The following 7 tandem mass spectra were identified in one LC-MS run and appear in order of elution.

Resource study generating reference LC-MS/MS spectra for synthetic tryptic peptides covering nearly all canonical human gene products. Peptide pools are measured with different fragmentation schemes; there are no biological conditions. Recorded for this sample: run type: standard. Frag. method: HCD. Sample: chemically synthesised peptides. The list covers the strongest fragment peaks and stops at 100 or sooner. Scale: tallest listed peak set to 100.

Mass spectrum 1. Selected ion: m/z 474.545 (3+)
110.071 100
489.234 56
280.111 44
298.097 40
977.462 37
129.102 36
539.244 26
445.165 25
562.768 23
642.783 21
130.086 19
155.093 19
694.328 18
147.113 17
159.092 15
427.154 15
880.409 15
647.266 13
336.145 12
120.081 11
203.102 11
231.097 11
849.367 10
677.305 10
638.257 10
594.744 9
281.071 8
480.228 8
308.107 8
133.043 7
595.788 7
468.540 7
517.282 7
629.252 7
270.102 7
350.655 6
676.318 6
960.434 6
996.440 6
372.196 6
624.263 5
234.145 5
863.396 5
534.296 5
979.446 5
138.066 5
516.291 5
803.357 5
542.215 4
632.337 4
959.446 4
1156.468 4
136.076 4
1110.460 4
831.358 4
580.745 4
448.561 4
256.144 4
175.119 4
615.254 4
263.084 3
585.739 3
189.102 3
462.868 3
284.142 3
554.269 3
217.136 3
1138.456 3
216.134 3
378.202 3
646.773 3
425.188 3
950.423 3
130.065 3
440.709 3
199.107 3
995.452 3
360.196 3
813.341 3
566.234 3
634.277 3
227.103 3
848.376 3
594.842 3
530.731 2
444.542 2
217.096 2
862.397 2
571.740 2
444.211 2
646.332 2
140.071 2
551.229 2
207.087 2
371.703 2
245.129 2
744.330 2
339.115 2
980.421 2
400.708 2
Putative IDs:
1. HC[+57.0215]FPWC[+57.0215]RGSSK (confidence 99%)
Chemical formula: C61H88N20O16S2; Explained intensity: 68%
Interpreted peaks:
147.113,y1
234.145,y2
378.202,y4
534.296,y5
694.328,y6
880.409,y7
440.709,y7^2+
977.462,y8
489.234,y8^2+
562.768,y9^2+
642.783,y10^2+
298.097,b2
445.165,b3
542.215,b4
551.229,b8^2+
594.744,b9^2+
638.257,b10^2+
129.102,y1-H2O
130.086,y1-NH3
216.134,y2-H2O
516.291,y5-H2O
676.318,y6-H2O
677.305,y6-NH3
862.397,y7-H2O
959.446,y8-H2O
960.434,y8-NH3
480.228,y8-H2O^2+
427.154,b3-H2O
585.739,b9-H2O^2+
629.252,b10-H2O^2+
270.102,a2
468.540,precursor-H2O^3+
245.129,internal-FP
280.111,internal-C[+57.0215]F-CO
308.107,internal-C[+57.0215]F
110.071,immonium H
120.081,immonium F
133.043,immonium C(cam)
159.092,immonium W

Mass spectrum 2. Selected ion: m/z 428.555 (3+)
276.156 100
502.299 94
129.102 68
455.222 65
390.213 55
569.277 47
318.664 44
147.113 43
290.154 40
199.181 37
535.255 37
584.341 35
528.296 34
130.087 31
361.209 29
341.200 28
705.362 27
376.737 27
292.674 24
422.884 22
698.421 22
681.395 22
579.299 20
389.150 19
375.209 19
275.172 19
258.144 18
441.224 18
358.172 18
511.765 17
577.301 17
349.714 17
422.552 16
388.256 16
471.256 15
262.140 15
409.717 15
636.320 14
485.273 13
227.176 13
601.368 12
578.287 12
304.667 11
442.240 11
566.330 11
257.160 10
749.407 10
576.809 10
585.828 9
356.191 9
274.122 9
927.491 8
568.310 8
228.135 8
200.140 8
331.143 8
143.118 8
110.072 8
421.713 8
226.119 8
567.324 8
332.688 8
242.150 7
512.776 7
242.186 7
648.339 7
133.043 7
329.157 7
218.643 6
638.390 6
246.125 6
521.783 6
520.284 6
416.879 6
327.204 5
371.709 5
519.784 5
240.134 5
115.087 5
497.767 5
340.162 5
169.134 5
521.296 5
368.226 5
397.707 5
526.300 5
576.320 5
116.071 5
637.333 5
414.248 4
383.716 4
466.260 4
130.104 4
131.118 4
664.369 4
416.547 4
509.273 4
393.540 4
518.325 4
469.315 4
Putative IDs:
1. DGRLHGIC[+57.0215]LDK (confidence 99%)
Chemical formula: C53H90N18O17S; Explained intensity: 41%
Interpreted peaks:
147.113,y1
262.140,y2
535.255,y4
648.339,y5
705.362,y6
421.713,y7^2+
390.213,y10^3+
329.157,b3
442.240,b4
579.299,b5
290.154,b5^2+
636.320,b6
318.664,b6^2+
749.407,b7
375.209,b7^2+
455.222,b8^2+
511.765,b9^2+
569.277,b10^2+
129.102,y1-H2O
130.087,y1-NH3
414.248,a4
422.552,precursor-H2O^3+
422.884,precursor-NH3^3+
331.143,internal-GIC[+57.0215]
389.150,internal-C[+57.0215]LD
110.072,immonium H
133.043,immonium C(cam)
130.104,y1-H2O M+1
Apparently also in the isolation window: LLKNDPVNLQK (3+, m/z 427.92): b2 227.176, y2 275.172, y3 388.256, b4 469.315, y4 502.299, b5 584.341, y5 601.368, b6 681.395, y6 698.421, y8 927.491

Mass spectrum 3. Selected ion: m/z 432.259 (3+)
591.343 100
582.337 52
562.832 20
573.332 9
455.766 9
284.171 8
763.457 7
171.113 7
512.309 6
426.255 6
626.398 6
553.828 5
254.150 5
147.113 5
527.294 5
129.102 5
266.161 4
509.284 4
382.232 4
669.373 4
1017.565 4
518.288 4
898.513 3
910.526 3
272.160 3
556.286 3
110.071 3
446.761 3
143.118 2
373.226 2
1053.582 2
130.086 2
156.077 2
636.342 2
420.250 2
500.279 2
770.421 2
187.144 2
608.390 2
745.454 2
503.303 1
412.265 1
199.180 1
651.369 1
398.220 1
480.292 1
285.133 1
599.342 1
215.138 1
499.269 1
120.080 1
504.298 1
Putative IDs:
1. IGTLFHLTKHK (confidence 99%)
Chemical formula: C61H99N17O14; Explained intensity: 85%
Interpreted peaks:
147.113,y1
284.171,y2
412.265,y3
626.398,y5
763.457,y6
382.232,y6^2+
910.526,y7
455.766,y7^2+
512.309,y8^2+
562.832,y9^2+
591.343,y10^2+
171.113,b2
272.160,b3
669.373,b6
129.102,y1-H2O
130.086,y1-NH3
266.161,y2-H2O
608.390,y5-H2O
745.454,y6-H2O
373.226,y6-H2O^2+
446.761,y7-H2O^2+
503.303,y8-H2O^2+
553.828,y9-H2O^2+
582.337,y10-H2O^2+
254.150,b3-H2O
143.118,a2
426.255,precursor-H2O^3+
187.144,internal-TL-CO
215.138,internal-TL
285.133,internal-FH
398.220,internal-LFH
480.292,internal-HLTK
499.269,internal-TLFH
110.071,immonium H
120.080,immonium F

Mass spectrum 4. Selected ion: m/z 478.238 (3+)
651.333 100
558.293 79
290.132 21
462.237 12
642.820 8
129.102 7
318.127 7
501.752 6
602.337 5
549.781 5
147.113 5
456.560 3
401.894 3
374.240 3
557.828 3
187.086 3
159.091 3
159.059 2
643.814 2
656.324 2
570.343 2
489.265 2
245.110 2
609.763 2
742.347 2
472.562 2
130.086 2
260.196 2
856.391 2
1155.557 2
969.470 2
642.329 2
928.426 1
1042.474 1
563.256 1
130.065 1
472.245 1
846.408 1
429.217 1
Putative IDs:
1. MWLRDNQDNLK (confidence 99%)
Chemical formula: C61H97N19O19S; Explained intensity: 81%
Interpreted peaks:
147.113,y1
260.196,y2
374.240,y3
489.265,y4
501.752,y8^2+
558.293,y9^2+
651.333,y10^2+
318.127,b2
129.102,y1-H2O
130.086,y1-NH3
549.781,y9-NH3^2+
642.329,y10-H2O^2+
642.820,y10-NH3^2+
290.132,a2
472.562,precursor-NH3^3+
159.091,immonium W

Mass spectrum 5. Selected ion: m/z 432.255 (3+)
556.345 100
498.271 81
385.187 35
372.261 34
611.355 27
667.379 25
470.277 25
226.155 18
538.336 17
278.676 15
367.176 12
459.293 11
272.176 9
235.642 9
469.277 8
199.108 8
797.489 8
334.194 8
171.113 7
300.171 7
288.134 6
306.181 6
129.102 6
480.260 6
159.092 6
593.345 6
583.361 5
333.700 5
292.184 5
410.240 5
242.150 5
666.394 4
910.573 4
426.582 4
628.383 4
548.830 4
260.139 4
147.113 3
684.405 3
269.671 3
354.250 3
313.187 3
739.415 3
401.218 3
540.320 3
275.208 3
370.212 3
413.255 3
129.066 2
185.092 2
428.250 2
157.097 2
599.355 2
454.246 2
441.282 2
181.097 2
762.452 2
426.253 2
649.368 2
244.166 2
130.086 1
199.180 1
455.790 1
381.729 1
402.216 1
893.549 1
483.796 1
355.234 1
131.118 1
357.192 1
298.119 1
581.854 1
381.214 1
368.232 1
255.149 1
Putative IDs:
1. PTWIIQPSPKK (confidence 99%)
Chemical formula: C62H99N15O15; Explained intensity: 91%
Interpreted peaks:
147.113,y1
275.208,y2
372.261,y3
459.293,y4
556.345,y5
278.676,y5^2+
684.405,y6
797.489,y7
910.573,y8
455.790,y8^2+
548.830,y9^2+
599.355,y10^2+
199.108,b2
385.187,b3
498.271,b4
611.355,b5
739.415,b6
129.102,y1-H2O
130.086,y1-NH3
354.250,y3-H2O
355.234,y3-NH3
441.282,y4-H2O
538.336,y5-H2O
269.671,y5-H2O^2+
666.394,y6-H2O
667.379,y6-NH3
333.700,y6-H2O^2+
334.194,y6-NH3^2+
893.549,y8-NH3
540.320,y9-NH3^2+
181.097,b2-H2O
367.176,b3-H2O
480.260,b4-H2O
593.345,b5-H2O
171.113,a2
357.192,a3
470.277,a4
583.361,a5
426.253,precursor-H2O^3+
426.582,precursor-NH3^3+
157.097,internal-PS-CO
185.092,internal-PS
226.155,internal-PK
242.150,internal-IQ
260.139,internal-TW-CO
272.176,internal-WI-CO
288.134,internal-TW
300.171,internal-WI
313.187,internal-SPK
401.218,internal-TWI
410.240,internal-PSPK
413.255,internal-WII
159.092,immonium W

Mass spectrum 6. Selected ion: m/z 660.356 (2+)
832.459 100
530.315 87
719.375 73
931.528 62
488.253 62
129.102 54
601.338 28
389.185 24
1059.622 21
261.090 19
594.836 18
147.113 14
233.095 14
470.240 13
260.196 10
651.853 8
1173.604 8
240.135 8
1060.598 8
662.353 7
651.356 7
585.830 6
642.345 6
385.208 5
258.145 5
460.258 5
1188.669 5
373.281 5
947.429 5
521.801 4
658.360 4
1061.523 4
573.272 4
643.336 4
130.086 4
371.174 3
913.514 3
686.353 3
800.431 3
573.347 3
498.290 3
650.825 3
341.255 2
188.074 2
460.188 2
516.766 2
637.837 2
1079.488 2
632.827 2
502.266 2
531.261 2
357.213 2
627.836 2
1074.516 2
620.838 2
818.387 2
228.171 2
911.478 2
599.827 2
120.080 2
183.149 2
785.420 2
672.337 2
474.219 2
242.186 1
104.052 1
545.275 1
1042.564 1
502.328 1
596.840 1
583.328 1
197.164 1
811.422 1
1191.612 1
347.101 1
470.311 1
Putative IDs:
1. MEKVLGC[+57.0215]ELLK (confidence 99%)
Chemical formula: C57H102N14O17S2; Explained intensity: 89%
Interpreted peaks:
147.113,y1
260.196,y2
373.281,y3
502.328,y4
662.353,y5
719.375,y6
832.459,y7
931.528,y8
1059.622,y9
530.315,y9^2+
1188.669,y10
594.836,y10^2+
261.090,b2
389.185,b3
488.253,b4
601.338,b5
658.360,b6
818.387,b7
947.429,b8
474.219,b8^2+
1173.604,b10
129.102,y1-H2O
130.086,y1-NH3
242.186,y2-H2O
913.514,y8-H2O
521.801,y9-NH3^2+
585.830,y10-H2O^2+
371.174,b3-H2O
470.240,b4-H2O
583.328,b5-H2O
233.095,a2
460.258,a4
651.356,precursor-H2O^2+
228.171,internal-KV
240.135,internal-EK-H2O
258.145,internal-EK
341.255,internal-KVL
347.101,internal-GC[+57.0215]E
357.213,internal-EKV
460.188,internal-LGC[+57.0215]E
104.052,immonium M
651.853,precursor-H2O^2+ M+1

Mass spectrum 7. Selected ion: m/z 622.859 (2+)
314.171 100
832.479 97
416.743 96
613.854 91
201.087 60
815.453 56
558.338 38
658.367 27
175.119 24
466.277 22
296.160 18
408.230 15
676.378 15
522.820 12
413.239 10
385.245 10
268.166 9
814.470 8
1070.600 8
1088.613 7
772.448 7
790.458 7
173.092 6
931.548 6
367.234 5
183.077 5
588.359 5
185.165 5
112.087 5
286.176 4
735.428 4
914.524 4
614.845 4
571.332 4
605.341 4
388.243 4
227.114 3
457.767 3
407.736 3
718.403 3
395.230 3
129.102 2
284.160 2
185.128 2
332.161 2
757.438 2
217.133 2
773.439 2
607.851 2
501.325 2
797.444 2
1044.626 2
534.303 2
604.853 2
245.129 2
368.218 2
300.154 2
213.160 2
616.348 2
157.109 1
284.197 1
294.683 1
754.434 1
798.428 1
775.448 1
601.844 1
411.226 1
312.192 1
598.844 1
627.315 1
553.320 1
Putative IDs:
1. EALVPFSLGRR (confidence 99%)
Chemical formula: C56H93N17O15; Explained intensity: 90%
Interpreted peaks:
175.119,y1
388.243,y3
501.325,y4
588.359,y5
294.683,y5^2+
735.428,y6
368.218,y6^2+
832.479,y7
416.743,y7^2+
931.548,y8
466.277,y8^2+
1044.626,y9
522.820,y9^2+
558.338,y10^2+
201.087,b2
314.171,b3
413.239,b4
1070.600,b10
157.109,y1-H2O
571.332,y5-NH3
718.403,y6-NH3
814.470,y7-H2O
815.453,y7-NH3
407.736,y7-H2O^2+
408.230,y7-NH3^2+
914.524,y8-NH3
457.767,y8-NH3^2+
183.077,b2-H2O
296.160,b3-H2O
395.230,b4-H2O
173.092,a2
286.176,a3
385.245,a4
613.854,precursor-H2O^2+
185.128,internal-AL
185.165,internal-LV-CO
213.160,internal-LV
217.133,internal-PF-CO
245.129,internal-PF
284.197,internal-ALV
332.161,internal-PFS
658.367,internal-PFSLGR
112.087,immonium R-NH3